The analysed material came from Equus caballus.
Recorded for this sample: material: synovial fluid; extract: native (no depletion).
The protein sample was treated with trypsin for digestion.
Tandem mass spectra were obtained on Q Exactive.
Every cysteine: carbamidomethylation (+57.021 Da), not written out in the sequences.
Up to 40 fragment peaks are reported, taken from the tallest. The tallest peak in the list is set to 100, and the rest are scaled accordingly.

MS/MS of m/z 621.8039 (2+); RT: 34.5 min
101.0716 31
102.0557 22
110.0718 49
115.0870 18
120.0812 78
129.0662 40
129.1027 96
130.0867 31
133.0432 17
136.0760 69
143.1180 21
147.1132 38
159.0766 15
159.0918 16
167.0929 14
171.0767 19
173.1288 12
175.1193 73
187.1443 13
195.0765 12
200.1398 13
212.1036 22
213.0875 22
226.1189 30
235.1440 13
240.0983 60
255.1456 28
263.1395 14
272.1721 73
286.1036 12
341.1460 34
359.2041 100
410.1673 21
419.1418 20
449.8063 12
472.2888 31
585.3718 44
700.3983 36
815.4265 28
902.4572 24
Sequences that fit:
  [-17.0265]-QQTSDDLLSPR - confident, 99%
Molecular formula: C51H83N15O21 | Calculated monoisotopic mass: 1241.5888 Da | Backbone bonds with an ion: 9 of 10 | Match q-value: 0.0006 | From protein: Carboxypeptidase B2 (CPB2, A0A5F5PLV2) | Neutral mass: 1241.593 Da | Order not shown by the fragments: Q1-Q2
Explained peaks:
y3 359.2041
y1 175.1193
y2 272.1721
b2 240.0983
y5 585.3718
y6 700.3983
b3 341.1460
immonium Q 101.0716
y4 472.2888
y2-NH3 255.1456
y7 815.4265
y8 902.4572
a2 212.1036
b4-H2O 410.1673
TSDD internal 419.1418